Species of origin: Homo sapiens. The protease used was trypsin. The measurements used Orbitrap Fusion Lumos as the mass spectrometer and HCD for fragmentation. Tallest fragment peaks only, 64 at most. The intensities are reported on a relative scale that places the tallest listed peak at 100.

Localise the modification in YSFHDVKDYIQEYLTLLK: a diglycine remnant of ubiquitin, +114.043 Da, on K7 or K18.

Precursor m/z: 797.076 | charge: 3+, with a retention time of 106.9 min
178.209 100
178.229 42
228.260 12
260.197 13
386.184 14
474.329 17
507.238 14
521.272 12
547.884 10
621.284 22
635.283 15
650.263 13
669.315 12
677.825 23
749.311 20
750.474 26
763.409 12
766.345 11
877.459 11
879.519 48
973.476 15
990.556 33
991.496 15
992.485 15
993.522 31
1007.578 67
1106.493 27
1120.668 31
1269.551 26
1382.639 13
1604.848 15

Assigned site K7: YSFHDVK(gg)DYIQEYLTLLK. The observation of y7 at 879.519, y8 at 1007.578 and y9 at 1120.668 is consistent with K7 and inconsistent with K18.

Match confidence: 99%
Assigned peaks: y8 1007.578; y7 879.519; y8-NH3 990.556; y9 1120.668; b8 1106.493; y6 750.474; b9 1269.551; y4 474.329; b9 2+ 635.283; b5 650.263; b10 1382.639; y2 260.197